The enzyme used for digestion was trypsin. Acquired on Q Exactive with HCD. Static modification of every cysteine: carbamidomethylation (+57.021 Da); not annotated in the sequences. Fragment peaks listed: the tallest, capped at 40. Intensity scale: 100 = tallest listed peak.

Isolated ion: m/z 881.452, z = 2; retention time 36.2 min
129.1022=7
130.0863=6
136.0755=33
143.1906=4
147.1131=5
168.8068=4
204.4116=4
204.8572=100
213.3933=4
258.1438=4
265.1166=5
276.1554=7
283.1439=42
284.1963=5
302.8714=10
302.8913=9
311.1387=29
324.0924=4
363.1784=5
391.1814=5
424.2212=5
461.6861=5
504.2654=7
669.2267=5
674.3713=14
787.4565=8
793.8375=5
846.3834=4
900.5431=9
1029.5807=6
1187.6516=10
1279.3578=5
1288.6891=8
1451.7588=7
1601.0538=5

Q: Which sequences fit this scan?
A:
1. YFYTGTEILGLIDEK - 0.99

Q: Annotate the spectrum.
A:
129.1022,y1-H2O
130.0863,y1-NH3
136.0755,immonium Y
147.1131,y1
258.1438,y2-H2O
265.1166,internal YT
276.1554,y2
283.1439,a2
284.1963,internal ILG
311.1387,b2
391.1814,y3
504.2654,y4
674.3713,y6
787.4565,y7
900.5431,y8
1029.5807,y9
1187.6516,y11
1288.6891,y12
1451.7588,y13

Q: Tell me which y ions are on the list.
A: y1, y2, y3, y4, y6, y7, y8, y9, y11, y12 and y13.

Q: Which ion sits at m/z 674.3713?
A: m/z 674.3713 is labelled y6, which refers to the last 6 residues (GLIDEK), charge 1+.

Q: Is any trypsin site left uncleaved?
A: Missed cleavages: none.